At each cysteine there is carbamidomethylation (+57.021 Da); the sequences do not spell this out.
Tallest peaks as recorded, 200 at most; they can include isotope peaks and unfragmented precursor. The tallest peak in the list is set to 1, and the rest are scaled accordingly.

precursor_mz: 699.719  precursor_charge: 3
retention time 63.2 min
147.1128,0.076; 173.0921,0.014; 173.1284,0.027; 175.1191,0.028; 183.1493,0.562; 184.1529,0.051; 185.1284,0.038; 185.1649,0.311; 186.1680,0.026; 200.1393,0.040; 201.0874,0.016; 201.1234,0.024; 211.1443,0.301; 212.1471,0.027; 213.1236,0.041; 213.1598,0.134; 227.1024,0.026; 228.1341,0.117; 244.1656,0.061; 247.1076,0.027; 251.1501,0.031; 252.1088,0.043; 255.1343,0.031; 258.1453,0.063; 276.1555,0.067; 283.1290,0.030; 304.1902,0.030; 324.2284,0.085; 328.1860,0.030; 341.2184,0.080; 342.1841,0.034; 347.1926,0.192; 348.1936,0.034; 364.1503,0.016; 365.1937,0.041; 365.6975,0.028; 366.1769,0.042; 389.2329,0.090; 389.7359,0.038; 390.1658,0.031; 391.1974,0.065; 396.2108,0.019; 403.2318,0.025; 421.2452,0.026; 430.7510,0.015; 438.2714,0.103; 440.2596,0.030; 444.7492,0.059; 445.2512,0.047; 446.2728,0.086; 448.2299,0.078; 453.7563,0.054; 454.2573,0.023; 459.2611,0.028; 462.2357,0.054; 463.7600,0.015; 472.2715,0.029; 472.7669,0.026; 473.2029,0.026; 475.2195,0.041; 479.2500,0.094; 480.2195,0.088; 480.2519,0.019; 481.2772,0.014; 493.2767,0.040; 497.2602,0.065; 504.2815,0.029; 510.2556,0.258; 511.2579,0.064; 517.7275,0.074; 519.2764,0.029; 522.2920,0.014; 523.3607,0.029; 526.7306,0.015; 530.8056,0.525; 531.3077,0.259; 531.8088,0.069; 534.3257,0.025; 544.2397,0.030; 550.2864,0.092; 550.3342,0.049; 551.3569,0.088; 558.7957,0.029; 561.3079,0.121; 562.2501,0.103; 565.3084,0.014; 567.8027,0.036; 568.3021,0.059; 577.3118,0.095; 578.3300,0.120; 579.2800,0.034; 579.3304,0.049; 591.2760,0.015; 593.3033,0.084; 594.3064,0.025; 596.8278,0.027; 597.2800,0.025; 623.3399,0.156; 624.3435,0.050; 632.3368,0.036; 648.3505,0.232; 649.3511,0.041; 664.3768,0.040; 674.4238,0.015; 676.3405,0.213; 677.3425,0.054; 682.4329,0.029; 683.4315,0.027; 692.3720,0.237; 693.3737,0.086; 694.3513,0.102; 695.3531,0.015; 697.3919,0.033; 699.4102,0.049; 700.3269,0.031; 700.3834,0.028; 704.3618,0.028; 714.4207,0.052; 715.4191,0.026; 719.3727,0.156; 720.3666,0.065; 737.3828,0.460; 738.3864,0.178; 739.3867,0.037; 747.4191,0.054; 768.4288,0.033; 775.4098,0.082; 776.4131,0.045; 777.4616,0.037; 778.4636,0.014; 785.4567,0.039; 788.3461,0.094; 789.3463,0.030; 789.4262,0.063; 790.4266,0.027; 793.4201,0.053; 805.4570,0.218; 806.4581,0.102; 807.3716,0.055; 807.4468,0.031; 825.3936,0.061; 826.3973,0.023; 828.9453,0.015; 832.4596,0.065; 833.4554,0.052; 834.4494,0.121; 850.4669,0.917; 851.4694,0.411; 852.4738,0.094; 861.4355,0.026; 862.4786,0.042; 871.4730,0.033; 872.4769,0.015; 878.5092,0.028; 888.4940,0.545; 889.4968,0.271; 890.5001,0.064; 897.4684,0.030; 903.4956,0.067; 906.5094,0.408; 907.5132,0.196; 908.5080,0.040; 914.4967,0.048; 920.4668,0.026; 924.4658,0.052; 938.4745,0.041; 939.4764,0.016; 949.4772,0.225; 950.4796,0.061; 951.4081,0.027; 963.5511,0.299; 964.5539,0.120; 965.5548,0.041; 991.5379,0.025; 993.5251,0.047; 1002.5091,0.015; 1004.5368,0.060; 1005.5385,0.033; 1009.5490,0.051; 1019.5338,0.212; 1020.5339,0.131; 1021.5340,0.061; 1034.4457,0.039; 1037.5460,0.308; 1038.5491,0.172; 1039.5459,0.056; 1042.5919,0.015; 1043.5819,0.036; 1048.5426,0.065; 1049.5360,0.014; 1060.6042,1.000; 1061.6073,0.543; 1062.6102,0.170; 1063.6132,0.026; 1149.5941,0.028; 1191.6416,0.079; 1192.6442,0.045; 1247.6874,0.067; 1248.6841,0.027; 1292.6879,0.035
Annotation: 147.1128 is y1, 276.1555 is y2, 347.1926 is y3, 510.2556 is y4, 623.3399 is y5, 737.3828 is y6, 850.4669 is y7, 963.5511 is y8, 1060.6042 is y9, 530.8056 is y9^2+, 1191.6416 is y10, 1292.6879 is y11, 828.9453 is y14^2+, 213.1598 is b2, 328.1860 is b3, 578.3300 is b5, 692.3720 is b6, 805.4570 is b7, 403.2318 is b7^2+, 906.5094 is b8, 453.7563 is b8^2+, 1037.5460 is b9, 519.2764 is b9^2+, 567.8027 is b10^2+, 1247.6874 is b11, 258.1453 is y2-18, 719.3727 is y6-18, 832.4596 is y7-18, 1042.5919 is y9-18, 1043.5819 is y9-17, 522.2920 is y9-17^2+, 888.4940 is b8-18, 444.7492 is b8-18^2+, 1019.5338 is b9-18, 558.7957 is b10-18^2+, 185.1649 is a2, 550.3342 is a5, 664.3768 is a6, 777.4616 is a7, 878.5092 is a8, 1009.5490 is a9, 173.0921 is internal AE-28, 183.1493 is internal PI-28, 200.1393 is internal NL-28, 201.0874 is internal AE, 211.1443 is internal PI, 228.1341 is internal NL, 251.1501 is internal LH, 252.1088 is internal HN, 324.2284 is internal PIL, 341.2184 is internal ILN, 342.1841 is internal MPI, 348.1936 is internal LYA, 364.1503 is internal YAE, 365.1937 is internal LHN, 366.1769 is internal DLH, 391.1974 is internal NLY, 438.2714 is internal PILN, 462.2357 is internal NLYA, 480.2195 is internal DLHN, 504.2815 is internal LNLY, 551.3569 is internal PILNL, 714.4207 is internal PILNLY, 184.1529 is internal PI-28 iso1, 186.1680 is a2 iso1, 212.1471 is internal PI iso1, 445.2512 is b8-18^2+ iso1, 454.2573 is b8^2+ iso1, 511.2579 is y4 iso1, 531.3077 is y9^2+ iso1, 531.8088 is y9^2+ iso2, 579.3304 is b5 iso1, 624.3435 is y5 iso1, 693.3737 is b6 iso1, 715.4191 is internal PILNLY iso1, 738.3864 is y6 iso1, 739.3867 is y6 iso2, 778.4636 is a7 iso1, 806.4581 is b7 iso1, 833.4554 is y7-18 iso1, 851.4694 is y7 iso1, 852.4738 is y7 iso2, 889.4968 is b8-18 iso1, 890.5001 is b8-18 iso2, 907.5132 is b8 iso1, 964.5539 is y8 iso1, 965.5548 is y8 iso2, 1020.5339 is b9-18 iso1, 1021.5340 is b9-18 iso2, 1038.5491 is b9 iso1, 1039.5459 is b9 iso2, 1061.6073 is y9 iso1, 1062.6102 is y9 iso2, 1063.6132 is y9 iso3, 1192.6442 is y10 iso1, 1248.6841 is b11 iso1
Candidate: LVDLHNLTMPILNLYAEK (prob. 0.99)
Modifications: none | Chemical formula: C96H157N23O27S | Backbone bonds with an ion: 16 of 17 | Protein: Poly(3-hydroxyalkanoate) polymerase subunit PhaC (phaC, P73390) | Measured neutral mass: 2096.135 Da

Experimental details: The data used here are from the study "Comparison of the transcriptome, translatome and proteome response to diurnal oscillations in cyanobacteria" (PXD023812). Organism: Synechocystis sp. PCC 6803 substr. GT-I. Proteolytic enzyme: trypsin. Which instrument and fragmentation? Q Exactive HF and HCD.